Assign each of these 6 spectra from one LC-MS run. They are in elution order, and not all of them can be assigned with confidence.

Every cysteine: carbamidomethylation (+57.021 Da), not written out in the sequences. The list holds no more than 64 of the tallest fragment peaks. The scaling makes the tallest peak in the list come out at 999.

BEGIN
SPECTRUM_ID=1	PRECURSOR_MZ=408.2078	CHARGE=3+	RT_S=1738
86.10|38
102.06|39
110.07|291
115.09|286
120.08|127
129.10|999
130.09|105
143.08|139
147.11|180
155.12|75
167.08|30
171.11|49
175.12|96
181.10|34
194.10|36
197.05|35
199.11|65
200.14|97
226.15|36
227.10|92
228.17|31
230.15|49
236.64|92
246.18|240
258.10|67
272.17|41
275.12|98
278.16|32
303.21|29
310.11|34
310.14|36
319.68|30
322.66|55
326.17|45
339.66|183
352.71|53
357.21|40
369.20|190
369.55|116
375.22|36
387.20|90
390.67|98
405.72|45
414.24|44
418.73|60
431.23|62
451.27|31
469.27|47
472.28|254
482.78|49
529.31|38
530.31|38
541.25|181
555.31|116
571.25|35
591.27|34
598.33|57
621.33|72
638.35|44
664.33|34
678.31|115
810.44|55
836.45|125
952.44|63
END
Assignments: {"147.11": "y1", "246.18": "y2", "375.22": "y3", "472.28": "y4", "236.64": "y4 2+", "952.44": "y8", "143.08": "b2", "469.27": "b5", "129.10": "y1-H2O", "130.09": "y1-NH3", "228.17": "y2-H2O", "357.21": "y3-H2O", "555.31": "y5-H3PO4", "278.16": "y5-H3PO4 2+", "451.27": "b5-H2O", "115.09": "a2", "326.17": "PEV internal", "102.06": "imm E"}
Putative peptide: AAKPTTT(+79.97)PEVK
Probability: 0.98
Modifications: phosphorylation on T7
Elemental formula: C50H88N13O20P
Intensity explained: 45%

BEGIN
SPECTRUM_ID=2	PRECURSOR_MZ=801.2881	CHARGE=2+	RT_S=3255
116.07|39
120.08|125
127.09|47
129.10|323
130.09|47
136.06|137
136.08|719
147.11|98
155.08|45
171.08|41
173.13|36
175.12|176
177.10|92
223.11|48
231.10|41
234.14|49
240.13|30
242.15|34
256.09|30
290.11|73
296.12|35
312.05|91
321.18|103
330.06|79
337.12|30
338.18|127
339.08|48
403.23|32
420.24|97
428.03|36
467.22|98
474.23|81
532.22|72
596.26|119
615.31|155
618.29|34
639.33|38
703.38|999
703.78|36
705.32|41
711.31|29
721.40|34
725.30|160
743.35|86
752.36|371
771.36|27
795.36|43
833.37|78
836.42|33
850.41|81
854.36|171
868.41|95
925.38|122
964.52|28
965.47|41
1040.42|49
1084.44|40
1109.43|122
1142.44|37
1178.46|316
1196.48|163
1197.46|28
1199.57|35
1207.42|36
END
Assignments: {"175.12": "y1", "338.18": "y2", "467.22": "y3", "596.26": "y4", "725.30": "y5", "854.36": "y6", "925.38": "y7", "1040.42": "y8", "1207.42": "y9", "1109.43": "y9-H3PO4", "1196.48": "y10-H3PO4", "290.11": "b3-H2O", "136.08": "imm Y"}
Putative peptide: GSYSS(+79.97)DAEEEEYR
Probability: 0.98
Modifications: phosphorylation on S5
Elemental formula: C62H89N16O32P
Intensity explained: 31%
Organism: Macaca mulatta

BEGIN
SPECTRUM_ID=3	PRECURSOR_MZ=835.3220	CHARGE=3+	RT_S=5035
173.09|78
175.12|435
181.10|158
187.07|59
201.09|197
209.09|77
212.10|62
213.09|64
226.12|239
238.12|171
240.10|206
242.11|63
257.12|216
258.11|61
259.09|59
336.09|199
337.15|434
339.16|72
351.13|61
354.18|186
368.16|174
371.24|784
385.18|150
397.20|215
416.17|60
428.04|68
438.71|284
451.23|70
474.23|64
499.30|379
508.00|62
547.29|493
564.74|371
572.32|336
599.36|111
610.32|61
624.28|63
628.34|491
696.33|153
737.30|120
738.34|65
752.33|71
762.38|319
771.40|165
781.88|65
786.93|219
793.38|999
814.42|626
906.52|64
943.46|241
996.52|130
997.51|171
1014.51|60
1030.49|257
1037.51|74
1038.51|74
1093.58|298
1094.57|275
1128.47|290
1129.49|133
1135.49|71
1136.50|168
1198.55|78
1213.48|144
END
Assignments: {"175.12": "y1", "371.24": "y3", "499.30": "y4", "628.34": "y5", "814.42": "y6", "943.46": "y7", "1014.51": "y8", "1198.55": "y10-H3PO4"}
Putative peptide: SADCSVQTDDEDS(+79.97)AEWEQPVR
Probability: 0.50
Other candidates: SADCS(+79.97)VQTDDEDSAEWEQPVR (0.20); S(+79.97)ADCSVQTDDEDSAEWEQPVR (0.15)
These differ only in where the modification sits.

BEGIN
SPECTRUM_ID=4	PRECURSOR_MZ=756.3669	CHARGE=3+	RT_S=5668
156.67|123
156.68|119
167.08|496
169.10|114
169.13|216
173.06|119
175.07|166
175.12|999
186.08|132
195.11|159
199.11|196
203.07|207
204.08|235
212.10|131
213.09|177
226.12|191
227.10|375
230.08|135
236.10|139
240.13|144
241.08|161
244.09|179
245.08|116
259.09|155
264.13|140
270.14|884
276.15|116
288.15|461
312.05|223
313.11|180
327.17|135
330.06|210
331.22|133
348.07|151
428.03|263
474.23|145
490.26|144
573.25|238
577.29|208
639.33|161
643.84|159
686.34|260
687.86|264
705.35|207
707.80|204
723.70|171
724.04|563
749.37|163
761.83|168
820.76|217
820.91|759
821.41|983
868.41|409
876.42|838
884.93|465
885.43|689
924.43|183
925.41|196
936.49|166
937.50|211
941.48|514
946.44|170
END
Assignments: {"175.12": "y1", "490.26": "y4", "577.29": "y5", "705.35": "y6", "868.41": "y7", "175.07": "b2", "288.15": "b3", "687.86": "y12-H3PO4 2+", "820.91": "y14-H3PO4 2+", "884.93": "y15-H3PO4 2+", "925.41": "y15-NH3 2+", "941.48": "y16-H3PO4 2+", "270.14": "b3-H2O", "723.70": "parent-H3PO4 3+", "821.41": "y14-H3PO4 2+ 13C", "885.43": "y15-H3PO4 2+ 13C"}
Putative peptide: SSILQHERPAS(+79.97)LYQSSIDR
Probability: 0.99
Modifications: phosphorylation on S11
Elemental formula: C93H152N29O35P
Intensity explained: 44%

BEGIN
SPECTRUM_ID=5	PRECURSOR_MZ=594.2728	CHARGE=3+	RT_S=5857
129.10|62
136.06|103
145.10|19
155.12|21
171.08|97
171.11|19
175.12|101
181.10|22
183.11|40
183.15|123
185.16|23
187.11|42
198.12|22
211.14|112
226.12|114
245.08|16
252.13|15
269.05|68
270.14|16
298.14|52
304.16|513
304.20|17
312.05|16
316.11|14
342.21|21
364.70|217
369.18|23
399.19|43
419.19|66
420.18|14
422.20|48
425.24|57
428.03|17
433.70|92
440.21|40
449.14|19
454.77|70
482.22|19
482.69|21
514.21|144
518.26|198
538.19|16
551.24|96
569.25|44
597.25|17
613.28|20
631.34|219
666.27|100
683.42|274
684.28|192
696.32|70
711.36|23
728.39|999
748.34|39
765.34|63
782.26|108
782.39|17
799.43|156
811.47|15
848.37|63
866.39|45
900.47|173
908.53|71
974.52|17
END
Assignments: {"175.12": "y1", "304.16": "y2", "419.19": "y3", "518.26": "y4", "631.34": "y5", "728.39": "y6", "364.70": "y6 2+", "799.43": "y7", "900.47": "y8", "269.05": "b2", "538.19": "b5", "782.26": "b7", "711.36": "y6-NH3", "171.08": "b2-H3PO4", "369.18": "b4-H3PO4", "449.14": "b4-H2O", "440.21": "b5-H3PO4", "569.25": "b6-H3PO4", "684.28": "b7-H3PO4", "183.15": "PL-CO internal", "211.14": "PL internal", "245.08": "ED internal", "252.13": "PTA-H2O internal", "270.14": "PTA internal", "316.11": "AED internal", "399.19": "PTAE internal", "425.24": "PLVD internal", "514.21": "PTAED internal", "613.28": "PTAEDV internal"}
Putative peptide: ST(+79.97)PTAEDVTAPLVDER
Probability: 0.60
Other candidates: S(+79.97)TPTAEDVTAPLVDER (0.35)
These differ only in where the modification sits.

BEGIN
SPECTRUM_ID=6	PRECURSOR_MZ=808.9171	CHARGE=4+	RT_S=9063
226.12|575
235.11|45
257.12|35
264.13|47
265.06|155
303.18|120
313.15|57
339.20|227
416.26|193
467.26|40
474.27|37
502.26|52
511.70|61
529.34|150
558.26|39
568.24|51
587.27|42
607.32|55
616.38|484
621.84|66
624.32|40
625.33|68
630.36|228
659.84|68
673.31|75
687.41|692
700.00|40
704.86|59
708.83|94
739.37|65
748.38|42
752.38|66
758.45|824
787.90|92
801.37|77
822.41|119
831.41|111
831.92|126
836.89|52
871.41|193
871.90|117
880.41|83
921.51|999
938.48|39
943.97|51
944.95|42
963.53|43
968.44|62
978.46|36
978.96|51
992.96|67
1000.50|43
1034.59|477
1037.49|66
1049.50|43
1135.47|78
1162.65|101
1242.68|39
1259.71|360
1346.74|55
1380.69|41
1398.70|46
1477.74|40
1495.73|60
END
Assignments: {"303.18": "y2", "416.26": "y3", "529.34": "y4", "616.38": "y5", "687.41": "y6", "758.45": "y7", "921.51": "y8", "1034.59": "y9", "1162.65": "y10", "1259.71": "y11", "630.36": "y11 2+", "1346.74": "y12", "1242.68": "y11-NH3", "621.84": "y11-NH3 2+", "938.48": "b19-H3PO4 2+", "978.46": "b19-H2O 2+", "978.96": "b19-NH3 2+", "226.12": "PQ internal", "235.11": "YA internal", "257.12": "AGQ internal", "265.06": "PS(+79.97) internal", "313.15": "SPQ internal", "339.20": "PQL internal", "467.26": "PLAGQ internal", "502.26": "PQLY internal"}
Putative peptide: TLPS(+79.97)PPPEEAHLPLAGQASPQLYAASLLQR
Probability: 0.80
Other candidates: T(+79.97)LPSPPPEEAHLPLAGQASPQLYAASLLQR (0.05)
These differ only in where the modification sits.

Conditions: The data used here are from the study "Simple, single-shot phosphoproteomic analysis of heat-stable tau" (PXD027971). The study's record names Macaca mulatta and Rattus norvegicus. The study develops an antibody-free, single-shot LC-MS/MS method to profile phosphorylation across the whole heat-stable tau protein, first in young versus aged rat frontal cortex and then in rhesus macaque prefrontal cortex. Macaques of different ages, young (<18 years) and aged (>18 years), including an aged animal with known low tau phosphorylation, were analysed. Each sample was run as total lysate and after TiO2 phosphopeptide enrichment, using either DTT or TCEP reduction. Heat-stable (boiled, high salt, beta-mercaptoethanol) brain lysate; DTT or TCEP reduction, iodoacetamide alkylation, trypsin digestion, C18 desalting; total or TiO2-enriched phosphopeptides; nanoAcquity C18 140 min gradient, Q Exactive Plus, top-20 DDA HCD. Experimental condition: material: dorsolateral prefrontal cortex; time: 7 years of age; age group: young; extract: heat-stable fraction, TiO2 phosphopeptide enrichment. Cleaved with trypsin.